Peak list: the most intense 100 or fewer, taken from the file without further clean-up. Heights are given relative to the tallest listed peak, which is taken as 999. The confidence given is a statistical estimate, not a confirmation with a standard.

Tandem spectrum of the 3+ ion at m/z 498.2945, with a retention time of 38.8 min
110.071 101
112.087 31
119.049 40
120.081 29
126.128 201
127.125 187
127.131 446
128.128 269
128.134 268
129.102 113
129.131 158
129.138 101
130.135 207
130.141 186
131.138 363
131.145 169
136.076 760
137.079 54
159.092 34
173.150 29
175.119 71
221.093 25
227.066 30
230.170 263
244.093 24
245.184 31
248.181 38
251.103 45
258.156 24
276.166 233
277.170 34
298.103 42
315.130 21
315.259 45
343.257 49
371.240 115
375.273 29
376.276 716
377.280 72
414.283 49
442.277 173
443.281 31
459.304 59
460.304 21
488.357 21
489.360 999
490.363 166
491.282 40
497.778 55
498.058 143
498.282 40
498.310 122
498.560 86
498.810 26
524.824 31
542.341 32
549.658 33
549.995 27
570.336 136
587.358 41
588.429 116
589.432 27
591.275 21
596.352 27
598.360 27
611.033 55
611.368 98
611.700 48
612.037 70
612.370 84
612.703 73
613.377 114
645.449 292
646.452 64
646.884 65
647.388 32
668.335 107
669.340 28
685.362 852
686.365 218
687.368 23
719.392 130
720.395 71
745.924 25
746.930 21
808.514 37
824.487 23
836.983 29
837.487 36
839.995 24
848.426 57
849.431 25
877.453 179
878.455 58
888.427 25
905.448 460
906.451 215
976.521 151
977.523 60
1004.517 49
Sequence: RTIAQDYGVLK[+229.1629]
ID confidence: 99%
Close rivals: n/a
Mods: a TMT 6/10/11-plex tag on K11
Theoretical neutral mass: 1491.8612 Da
Backbone bonds with an ion: 9 of 10
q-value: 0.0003
Source protein: Peroxiredoxin-1 (Prdx1, P35700)
Residues: 110-120
Organism: Mus musculus
Measured neutral mass: 1491.862 Da
Order not shown by the fragments: R1-T2
Peak labels:
immonium R-NH3	112.087
tag reporter	126.128
tag reporter	127.125
tag reporter	127.131
tag reporter	128.128
tag reporter	128.134
tag reporter	129.131
tag reporter	129.138
tag reporter	130.135
tag reporter	130.141
tag reporter	131.138
tag reporter	131.145
immonium Y	136.076
immonium Y 13C	137.079
YG internal	221.093
tag ion	230.170
QD internal	244.093
y(2) 2+	245.184
b(2)	258.156
AQD internal	315.130
b(3)	371.240
y(1)	376.276
y(1) 13C	377.280
a(4)	414.283
b(4)	442.277
b(4) 13C	443.281
y(2)	489.360
y(2) 13C	490.363
a(5)	542.341
b(5)	570.336
y(3)	588.429
y(3) 13C	589.432
y(4)	645.449
y(4) 13C	646.452
b(6)-NH3	668.335
b(6)-NH3 13C	669.340
b(6)	685.362
b(6) 13C	686.365
b(6) 13C2	687.368
y(5)	808.514
b(7)	848.426
b(7) 13C	849.431
a(8)	877.453
a(8) 13C	878.455
b(8)-NH3	888.427
b(8)	905.448
b(8) 13C	906.451
a(9)	976.521
a(9) 13C	977.523
b(9)	1004.517

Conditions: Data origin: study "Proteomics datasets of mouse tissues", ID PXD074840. The biological source of the sample is Mus musculus. Sample conditions: strain: C57BL/6N; sex: male and female mixed in TMT set. For digestion, trypsin was used. Instrument: Orbitrap Exploris 240 (fragmentation by HCD).